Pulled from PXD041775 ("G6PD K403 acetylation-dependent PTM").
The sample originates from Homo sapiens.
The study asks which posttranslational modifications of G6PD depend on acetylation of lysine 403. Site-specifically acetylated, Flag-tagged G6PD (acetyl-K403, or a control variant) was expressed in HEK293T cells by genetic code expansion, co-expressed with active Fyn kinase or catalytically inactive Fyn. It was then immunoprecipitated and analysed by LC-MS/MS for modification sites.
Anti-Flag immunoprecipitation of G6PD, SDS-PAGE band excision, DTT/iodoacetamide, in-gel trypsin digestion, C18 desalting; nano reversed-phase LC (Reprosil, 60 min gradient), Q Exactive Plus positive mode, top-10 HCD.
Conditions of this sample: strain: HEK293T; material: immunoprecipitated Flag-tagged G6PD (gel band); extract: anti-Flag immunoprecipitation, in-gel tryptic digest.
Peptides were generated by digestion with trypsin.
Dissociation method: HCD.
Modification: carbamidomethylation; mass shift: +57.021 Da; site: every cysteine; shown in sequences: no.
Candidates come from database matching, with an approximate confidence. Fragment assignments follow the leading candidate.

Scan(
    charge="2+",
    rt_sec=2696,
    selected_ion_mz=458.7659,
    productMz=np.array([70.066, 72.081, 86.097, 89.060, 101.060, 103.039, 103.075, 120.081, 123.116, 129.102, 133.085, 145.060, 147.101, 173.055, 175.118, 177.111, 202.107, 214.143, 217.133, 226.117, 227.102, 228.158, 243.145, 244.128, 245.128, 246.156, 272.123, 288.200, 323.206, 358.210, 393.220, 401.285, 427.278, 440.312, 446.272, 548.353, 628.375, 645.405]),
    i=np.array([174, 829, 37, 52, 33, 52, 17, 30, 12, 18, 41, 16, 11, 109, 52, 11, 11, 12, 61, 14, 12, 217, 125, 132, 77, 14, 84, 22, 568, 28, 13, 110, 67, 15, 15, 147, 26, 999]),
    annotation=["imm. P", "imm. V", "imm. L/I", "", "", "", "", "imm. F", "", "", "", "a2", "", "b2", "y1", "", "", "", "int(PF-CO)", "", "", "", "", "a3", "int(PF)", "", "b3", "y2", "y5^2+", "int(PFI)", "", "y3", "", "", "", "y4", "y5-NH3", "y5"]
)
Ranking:
1) DGVPFILR (confidence 0.99)
Monoisotopic mass: 915.5178 Da | Mass error: -0.6 ppm | Cleavages seen: 6 of 7 | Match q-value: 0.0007